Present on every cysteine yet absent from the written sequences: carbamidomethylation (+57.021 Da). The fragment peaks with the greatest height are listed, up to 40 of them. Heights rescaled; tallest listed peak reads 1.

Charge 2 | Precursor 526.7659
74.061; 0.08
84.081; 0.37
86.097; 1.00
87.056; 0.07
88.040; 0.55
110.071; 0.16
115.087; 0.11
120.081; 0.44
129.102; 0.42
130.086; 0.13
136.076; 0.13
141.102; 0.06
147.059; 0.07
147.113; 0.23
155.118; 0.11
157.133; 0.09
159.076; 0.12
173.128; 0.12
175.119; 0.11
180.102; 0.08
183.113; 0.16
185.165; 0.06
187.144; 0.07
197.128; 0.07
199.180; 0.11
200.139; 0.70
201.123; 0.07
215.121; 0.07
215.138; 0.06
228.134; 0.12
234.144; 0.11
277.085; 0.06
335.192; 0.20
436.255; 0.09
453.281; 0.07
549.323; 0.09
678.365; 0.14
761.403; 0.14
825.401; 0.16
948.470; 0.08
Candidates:
* NLM(ox)ETITSK	very likely, 90%
Bonds covered: 6 of 8
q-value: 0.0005
Assigned peaks:
74.061; 0.08 <immonium T>
84.081; 0.37 <immonium K-NH3>
86.097; 1.00 <immonium L/I>
87.056; 0.07 <a1>
88.040; 0.55 <n/a>
110.071; 0.16 <n/a>
115.087; 0.11 <n/a>
120.081; 0.44 <n/a>
129.102; 0.42 <y1-H2O>
130.086; 0.13 <y1-NH3>
136.076; 0.13 <n/a>
141.102; 0.06 <n/a>
147.059; 0.07 <n/a>
147.113; 0.23 <y1>
155.118; 0.11 <n/a>
157.133; 0.09 <n/a>
159.076; 0.12 <n/a>
173.128; 0.12 <n/a>
175.119; 0.11 <n/a>
180.102; 0.08 <n/a>
183.113; 0.16 <n/a>
185.165; 0.06 <n/a>
187.144; 0.07 <TI-CO internal>
197.128; 0.07 <TI-H2O internal>
199.180; 0.11 <n/a>
200.139; 0.70 <a2>
201.123; 0.07 <n/a>
215.121; 0.07 <n/a>
215.138; 0.06 <TI internal>
228.134; 0.12 <b2>
234.144; 0.11 <y2>
277.085; 0.06 <M(ox)E internal>
335.192; 0.20 <y3>
436.255; 0.09 <n/a>
453.281; 0.07 <n/a>
549.323; 0.09 <y5>
678.365; 0.14 <y6>
761.403; 0.14 <y7-CH4SO>
825.401; 0.16 <y7>
948.470; 0.08 <n/a>

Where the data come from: Sample conditions: organism: SEM1b microbial consortium (Ruminiclostridium thermocellum, Coprothermobacter proteolyticus, Methanothermobacter thermautotrophicus and others); material: cells from culture; medium: spruce cellulose medium; time: 13 h. Protein digestion was performed with trypsin. How were the spectra acquired? On Q Exactive, using HCD.